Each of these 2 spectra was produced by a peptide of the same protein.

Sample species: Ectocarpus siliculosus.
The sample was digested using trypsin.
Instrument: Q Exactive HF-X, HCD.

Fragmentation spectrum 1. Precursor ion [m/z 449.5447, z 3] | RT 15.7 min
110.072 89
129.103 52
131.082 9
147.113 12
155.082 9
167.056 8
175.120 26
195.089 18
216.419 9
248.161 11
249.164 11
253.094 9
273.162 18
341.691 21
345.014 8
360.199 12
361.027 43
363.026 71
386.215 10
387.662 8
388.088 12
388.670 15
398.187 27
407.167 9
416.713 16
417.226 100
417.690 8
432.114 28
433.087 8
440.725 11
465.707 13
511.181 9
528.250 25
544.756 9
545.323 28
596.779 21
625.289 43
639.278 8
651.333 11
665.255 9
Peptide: PGHDEEHKGGAGR 0.99
Labelled peaks:
110.072 89 Imm-H
129.103 52 ?
131.082 9 ?
147.113 12 ?
155.082 9 b2
167.056 8 ?
175.120 26 y1
195.089 18 int(GH)
216.419 9 ?
248.161 11 ?
249.164 11 ?
253.094 9 int(HD)
273.162 18 y6 2+
341.691 21 y7 2+
345.014 8 ?
360.199 12 y4
361.027 43 ?
363.026 71 ?
386.215 10 ?
387.662 8 ?
388.088 12 ?
388.670 15 ?
398.187 27 y11 3+
407.167 9 b4
416.713 16 ?
417.226 100 y5
417.690 8 ?
432.114 28 ?
433.087 8 ?
440.725 11 ?
465.707 13 b8 2+
511.181 9 int(HDEE)
528.250 25 y10 2+
544.756 9 ?
545.323 28 y6
596.779 21 y11 2+
625.289 43 y12 2+
639.278 8 ?
651.333 11 ?
665.255 9 b6

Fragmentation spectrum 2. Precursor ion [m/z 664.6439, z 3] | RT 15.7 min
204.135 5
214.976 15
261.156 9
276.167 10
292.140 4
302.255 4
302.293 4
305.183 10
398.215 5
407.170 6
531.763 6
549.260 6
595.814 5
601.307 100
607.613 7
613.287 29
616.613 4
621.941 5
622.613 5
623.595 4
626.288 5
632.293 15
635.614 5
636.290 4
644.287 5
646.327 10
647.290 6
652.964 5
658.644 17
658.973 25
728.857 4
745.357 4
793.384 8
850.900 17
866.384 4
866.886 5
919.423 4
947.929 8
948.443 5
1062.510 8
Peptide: PGHDEEHKGGAGRHEHGGK 0.99
Labelled peaks:
204.135 5 y2
214.976 15 ?
261.156 9 y3
276.167 10 ?
292.140 4 b3
302.255 4 ?
302.293 4 ?
305.183 10 ?
398.215 5 y4
407.170 6 b4
531.763 6 y11 2+
549.260 6 ?
595.814 5 y12 2+
601.307 100 ?
607.613 7 ?
613.287 29 y17 3+
616.613 4 ?
621.941 5 ?
622.613 5 ?
623.595 4 ?
626.288 5 ?
632.293 15 y18 3+
635.614 5 ?
636.290 4 ?
644.287 5 ?
646.327 10 ?
647.290 6 y6-NH3
652.964 5 ?
658.644 17 precursor-H2O 3+
658.973 25 precursor-NH3 3+
728.857 4 y14 2+
745.357 4 ?
793.384 8 y15 2+
850.900 17 y16 2+
866.384 4 b16 2+
866.886 5 b16 2+ M+1
919.423 4 y17 2+
947.929 8 y18 2+
948.443 5 ?
1062.510 8 y11

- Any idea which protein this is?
  Uncharacterized protein (Esi_0020_0174, D8LI04).

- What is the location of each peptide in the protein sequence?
  PGHDEEHKGGAGR (2-14), PGHDEEHKGGAGRHEHGGK (2-20).

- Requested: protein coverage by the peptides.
  Covered residues: 19/142 (13%).